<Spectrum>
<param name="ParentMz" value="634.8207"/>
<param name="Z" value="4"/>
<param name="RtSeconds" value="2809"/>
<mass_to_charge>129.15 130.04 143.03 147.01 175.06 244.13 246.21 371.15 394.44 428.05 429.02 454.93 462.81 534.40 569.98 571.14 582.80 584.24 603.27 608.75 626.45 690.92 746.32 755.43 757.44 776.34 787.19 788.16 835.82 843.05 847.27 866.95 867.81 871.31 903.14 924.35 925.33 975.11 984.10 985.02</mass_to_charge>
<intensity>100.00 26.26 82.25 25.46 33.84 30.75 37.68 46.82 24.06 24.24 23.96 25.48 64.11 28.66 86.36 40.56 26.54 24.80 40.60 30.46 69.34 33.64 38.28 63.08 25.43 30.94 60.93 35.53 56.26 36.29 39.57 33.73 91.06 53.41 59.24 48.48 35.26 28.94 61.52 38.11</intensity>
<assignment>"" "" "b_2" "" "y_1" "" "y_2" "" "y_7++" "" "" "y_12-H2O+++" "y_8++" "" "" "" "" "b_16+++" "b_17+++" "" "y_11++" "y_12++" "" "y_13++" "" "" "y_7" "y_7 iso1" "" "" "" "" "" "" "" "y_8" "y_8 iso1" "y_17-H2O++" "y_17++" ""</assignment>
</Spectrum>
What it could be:
- AAGEKIPMTQEEITLHGHAFEAR 0.90
Mods: none
Molecular formula: C110H174N32O35S
Calculated mass: 2535.2540 Da
Intensity explained: 44%
Bonds covered: 10 of 22
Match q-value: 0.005

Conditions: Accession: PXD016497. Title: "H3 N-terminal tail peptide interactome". Sample from Xenopus laevis. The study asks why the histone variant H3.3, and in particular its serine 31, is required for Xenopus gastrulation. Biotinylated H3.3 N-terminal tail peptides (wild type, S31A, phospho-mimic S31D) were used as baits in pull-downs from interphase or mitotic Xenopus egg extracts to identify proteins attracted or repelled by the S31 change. Sample conditions: material: egg extract; extract: biotinylated H3.3 N-terminal tail peptide pull-down, streptavidin beads. Digestion enzyme: trypsin. Which instrument and fragmentation? Orbitrap Fusion and HCD. Low-resolution MS/MS; allow 0.5 m/z on fragment masses.